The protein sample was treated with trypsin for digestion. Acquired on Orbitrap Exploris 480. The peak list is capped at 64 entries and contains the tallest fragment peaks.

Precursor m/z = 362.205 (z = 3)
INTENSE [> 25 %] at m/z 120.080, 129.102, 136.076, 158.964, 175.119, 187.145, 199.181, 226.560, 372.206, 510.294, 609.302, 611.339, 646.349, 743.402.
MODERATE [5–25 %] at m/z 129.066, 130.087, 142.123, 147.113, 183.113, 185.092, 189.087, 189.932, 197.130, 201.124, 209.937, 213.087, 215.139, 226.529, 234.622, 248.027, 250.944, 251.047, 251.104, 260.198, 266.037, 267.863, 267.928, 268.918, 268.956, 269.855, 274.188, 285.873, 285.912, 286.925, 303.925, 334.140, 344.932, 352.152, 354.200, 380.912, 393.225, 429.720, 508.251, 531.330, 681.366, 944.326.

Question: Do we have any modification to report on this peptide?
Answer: The answer is no.

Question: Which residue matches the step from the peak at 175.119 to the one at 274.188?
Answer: A gap of 99.069 fits valine (V), residue mass 99.068.

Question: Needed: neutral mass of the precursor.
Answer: Using (m/z − 1.00728) × 3, the mass is 1083.593 Da.

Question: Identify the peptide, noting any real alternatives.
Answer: LLDPDEKVR (confident, 99%)

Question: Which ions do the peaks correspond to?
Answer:
175.119,y(1)+
274.188,y(2)+
531.330,y(4)+
646.349,y(5)+
743.402,y(6)+
372.206,y(6)++
429.720,y(7)++
199.181,a(2)+

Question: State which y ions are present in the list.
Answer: y1, y2, y4, y5, y6 and y7.

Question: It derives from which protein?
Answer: Uncharacterized protein (FOMPIDRAFT_1062644, S8DSH1, Fomitopsis schrenkii), residues 359 to 367.

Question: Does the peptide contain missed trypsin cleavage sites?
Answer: Missed cleavage count: 1; located after K7.